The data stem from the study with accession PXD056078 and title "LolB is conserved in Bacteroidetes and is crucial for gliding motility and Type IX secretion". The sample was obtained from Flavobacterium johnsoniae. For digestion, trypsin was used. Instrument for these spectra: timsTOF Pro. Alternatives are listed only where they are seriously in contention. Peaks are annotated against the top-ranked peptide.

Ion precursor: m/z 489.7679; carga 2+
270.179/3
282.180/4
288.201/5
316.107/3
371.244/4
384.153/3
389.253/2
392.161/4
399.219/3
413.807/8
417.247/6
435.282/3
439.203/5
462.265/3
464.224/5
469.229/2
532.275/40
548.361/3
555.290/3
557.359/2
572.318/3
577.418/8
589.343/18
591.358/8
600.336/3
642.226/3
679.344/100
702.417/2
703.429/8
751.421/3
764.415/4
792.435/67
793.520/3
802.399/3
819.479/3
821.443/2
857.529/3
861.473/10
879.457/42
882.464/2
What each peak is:
282.180 b3-H2O
288.201 y2
417.247 y3
532.275 y4
679.344 y5
792.435 y6
879.457 y7
Rank 1: VSIFDEIR
Confidence: 0.99
Modifications: none | Monoisotopic mass: 977.5182 Da | Precursor mass error: +3.1 ppm | Share of listed intensity explained: 65% | Cleavages seen: 6 of 7 | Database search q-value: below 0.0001